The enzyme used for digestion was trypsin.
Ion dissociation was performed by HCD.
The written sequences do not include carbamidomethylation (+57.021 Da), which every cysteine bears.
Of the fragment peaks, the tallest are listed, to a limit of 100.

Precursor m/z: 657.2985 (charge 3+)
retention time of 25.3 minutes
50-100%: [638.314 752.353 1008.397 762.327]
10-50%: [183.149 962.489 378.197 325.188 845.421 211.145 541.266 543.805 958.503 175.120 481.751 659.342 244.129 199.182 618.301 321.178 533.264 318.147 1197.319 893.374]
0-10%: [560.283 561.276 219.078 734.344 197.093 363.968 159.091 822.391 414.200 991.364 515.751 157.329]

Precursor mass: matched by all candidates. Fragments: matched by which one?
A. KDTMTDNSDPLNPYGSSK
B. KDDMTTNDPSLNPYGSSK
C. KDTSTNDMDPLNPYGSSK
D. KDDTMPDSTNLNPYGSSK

Candidate C. How many b and y ions does each candidate match? 10 for A, 6 for B, 12 for C and 6 for D.

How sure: 99%
What each peak is: [(321.178, "y3+"), (378.197, "y4+"), (541.266, "y5+"), (638.314, "y6+"), (752.353, "y7+"), (962.489, "y9+"), (481.751, "y9++"), (244.129, "b2+"), (533.264, "b5+"), (762.327, "b7+"), (893.374, "b8+"), (1008.397, "b9+"), (734.344, "y7-H2O+"), (414.200, "b4-H2O+"), (991.364, "b9-NH3+"), (183.149, "internal-PL-CO"), (211.145, "internal-PL"), (318.147, "internal-PYG"), (325.188, "internal-PLN")]